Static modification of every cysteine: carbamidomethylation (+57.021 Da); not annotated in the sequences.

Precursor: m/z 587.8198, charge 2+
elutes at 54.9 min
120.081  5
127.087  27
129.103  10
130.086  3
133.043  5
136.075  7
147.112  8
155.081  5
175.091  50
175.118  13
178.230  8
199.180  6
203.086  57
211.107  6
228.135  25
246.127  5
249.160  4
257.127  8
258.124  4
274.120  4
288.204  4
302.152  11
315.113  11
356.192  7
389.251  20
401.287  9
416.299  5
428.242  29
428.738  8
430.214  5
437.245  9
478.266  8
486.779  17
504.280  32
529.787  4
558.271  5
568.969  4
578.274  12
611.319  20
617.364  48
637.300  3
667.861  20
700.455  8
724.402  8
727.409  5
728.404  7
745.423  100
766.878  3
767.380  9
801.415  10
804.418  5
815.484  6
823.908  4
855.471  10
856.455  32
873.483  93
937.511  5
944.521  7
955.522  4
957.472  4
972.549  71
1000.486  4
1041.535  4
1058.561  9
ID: AMVQQLDTLR
How sure: 99%
PTMs: none
Calculated mass: 1173.6176 Da
Explained intensity: 69%
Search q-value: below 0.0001
Ion assignments: 175.091 is a2, 175.118 is y1, 203.086 is b2, 228.135 is int(VQ), 257.127 is int(QQ), 288.204 is y2, 302.152 is b3, 356.192 is int(VQQ), 389.251 is y3, 428.242 is y7-H2O^2, 430.214 is b4, 437.245 is y7^2, 478.266 is y8-NH3^2, 486.779 is y8^2, 504.280 is y4, 558.271 is b5, 617.364 is y5, 727.409 is y6-H2O, 745.423 is y6, 855.471 is y7-H2O, 856.455 is y7-NH3, 873.483 is y7, 955.522 is y8-NH3, 972.549 is y8

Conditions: Proteolytic enzyme: trypsin. Acquired on Orbitrap Fusion Lumos with HCD.